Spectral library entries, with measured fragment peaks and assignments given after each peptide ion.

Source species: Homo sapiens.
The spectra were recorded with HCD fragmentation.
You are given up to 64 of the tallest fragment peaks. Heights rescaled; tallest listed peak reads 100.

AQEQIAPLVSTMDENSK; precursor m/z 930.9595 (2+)
129.068; 3%
183.078; 12% <b2-NH3>
183.152; 4% <internal PL-CO>
200.105; 37% <b2>
211.146; 5% <internal PL>
240.101; 10% <internal QE-H2O>
241.084; 3%
242.152; 3% <internal QI>
258.112; 22% <internal QE>
271.143; 3%
296.163; 3%
310.216; 3% <internal PLV>
312.122; 4% <b3-NH3>
313.191; 5% <internal QIA>
325.190; 5%
329.149; 19% <b3>
346.177; 8%
348.192; 4% <y3>
353.187; 11% <internal EQI-H2O>
367.203; 4%
369.144; 8%
371.196; 8% <internal EQI>
384.228; 3%
386.172; 8% <internal QEQ>
400.188; 4%
422.172; 3%
424.225; 7%
439.201; 3% <b4-H2O>
440.181; 8% <b4-NH3>
442.234; 5% <internal EQIA>
454.231; 3%
457.210; 25% <b4>
477.236; 7% <y4>
482.232; 5%
483.227; 2%
495.264; 4%
513.272; 4%
525.273; 4%
528.249; 6%
530.299; 3%
542.300; 6% <a5>
552.289; 5% <b5-H2O>
553.271; 9% <b5-NH3>
570.295; 16% <b5>
592.265; 9% <y5>
596.312; 4%
624.308; 5% <b6-NH3>
641.331; 12% <b6>
723.308; 7% <y6>
744.370; 5%
815.406; 3%
824.350; 11% <y7>
911.387; 32% <y8>
947.529; 9%
1010.457; 13% <y9>
1123.543; 3% <y10>
1202.597; 6% <y11-H2O>
1203.587; 8%
1220.599; 100% <y11>
1273.635; 3% <y12-H2O>
1291.635; 62% <y12>
1404.719; 17% <y13>
1661.831; 4% <y15>
1662.783; 3%
Certainty: confident